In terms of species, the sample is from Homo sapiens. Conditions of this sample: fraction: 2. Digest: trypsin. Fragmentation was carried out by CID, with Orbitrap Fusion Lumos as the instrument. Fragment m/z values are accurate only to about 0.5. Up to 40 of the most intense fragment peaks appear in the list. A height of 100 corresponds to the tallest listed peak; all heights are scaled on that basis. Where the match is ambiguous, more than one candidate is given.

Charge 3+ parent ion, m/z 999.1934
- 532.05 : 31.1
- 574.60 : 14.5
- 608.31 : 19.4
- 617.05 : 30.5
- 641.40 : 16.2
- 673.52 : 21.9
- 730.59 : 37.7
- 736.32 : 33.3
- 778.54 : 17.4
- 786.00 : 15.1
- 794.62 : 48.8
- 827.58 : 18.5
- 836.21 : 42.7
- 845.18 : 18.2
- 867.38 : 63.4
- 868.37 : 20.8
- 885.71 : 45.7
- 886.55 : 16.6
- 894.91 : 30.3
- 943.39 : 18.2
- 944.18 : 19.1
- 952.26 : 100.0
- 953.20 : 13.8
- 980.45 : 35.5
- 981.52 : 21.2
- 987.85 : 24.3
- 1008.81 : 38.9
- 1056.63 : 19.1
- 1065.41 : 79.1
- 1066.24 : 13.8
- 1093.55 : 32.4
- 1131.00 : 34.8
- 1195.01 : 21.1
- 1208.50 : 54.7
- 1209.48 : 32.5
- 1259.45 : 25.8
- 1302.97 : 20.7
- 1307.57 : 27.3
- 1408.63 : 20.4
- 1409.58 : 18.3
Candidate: [TMT6plex]-LIGQHLNGLGLNQTVDLLMQESGC[Carbamidomethyl]R, probability 99%
Elemental formula: C124[13C]4H216N37[15N]O40S2
Precursor error: +0.1 ppm
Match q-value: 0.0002
Explained peaks: b16++ at 952.26, b18++ at 1065.41, y7+ at 867.38, y10+ at 1208.50, b13++ at 794.62, b14-H2O++ at 836.21, b17++ at 1008.81, b12++ at 730.59, y8+ at 980.45, b19++ at 1131.00, y6+ at 736.32, y10+ isotope at 1209.48, y9+ at 1093.55, b8++ at 532.05, b10++ at 617.05, b15++ at 894.91, y11+ at 1307.57, b21++ at 1259.45, b11++ at 673.52, y8+ isotope at 981.52, b20++ at 1195.01, y7+ isotope at 868.37, b22++ at 1302.97, y12+ at 1408.63, y5+ at 608.31, y12+ isotope at 1409.58, b14++ at 845.18, b5+ at 778.54, b4+ at 641.40